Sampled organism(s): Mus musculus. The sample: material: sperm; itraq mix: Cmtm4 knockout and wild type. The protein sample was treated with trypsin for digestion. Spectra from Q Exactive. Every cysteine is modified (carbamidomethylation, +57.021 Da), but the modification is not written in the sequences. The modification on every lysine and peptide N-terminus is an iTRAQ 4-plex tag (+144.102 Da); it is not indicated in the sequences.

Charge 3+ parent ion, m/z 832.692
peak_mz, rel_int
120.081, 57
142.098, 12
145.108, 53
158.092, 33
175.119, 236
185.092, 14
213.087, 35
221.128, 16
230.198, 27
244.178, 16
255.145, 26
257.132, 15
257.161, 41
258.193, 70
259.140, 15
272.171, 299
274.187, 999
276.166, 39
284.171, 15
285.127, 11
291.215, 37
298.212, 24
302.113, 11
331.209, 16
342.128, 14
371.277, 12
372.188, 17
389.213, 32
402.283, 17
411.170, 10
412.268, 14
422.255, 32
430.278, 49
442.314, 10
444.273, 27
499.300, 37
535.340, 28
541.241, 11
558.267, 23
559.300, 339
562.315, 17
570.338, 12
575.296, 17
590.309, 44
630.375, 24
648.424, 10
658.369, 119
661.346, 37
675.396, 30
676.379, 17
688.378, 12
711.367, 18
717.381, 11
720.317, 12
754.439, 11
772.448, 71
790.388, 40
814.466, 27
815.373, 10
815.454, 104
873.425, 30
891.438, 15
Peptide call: VSVCAETFNPDEEEEDNDPR, fairly high, 90%
Elemental formula: C99[13C]3H154N27[15N]O43S; Monoisotopic mass: 2495.0516 Da; Intensity explained: 29%; Backbone bonds with an ion: 9 of 19; Species: Mus musculus
Peak assignments: 120.08 immonium F, 145.11 whole tag, 158.09 y1-NH3, 175.12 y1, 244.18 b1, 255.15 y2-NH3, 272.17 y2, 331.21 b2, 342.13 internal-PDE, 402.28 a3, 412.27 b3-H2O, 430.28 b3, 562.32 a4, 590.31 b4, 661.35 b5, 790.39 b6, 873.43 b7-H2O, 891.44 b7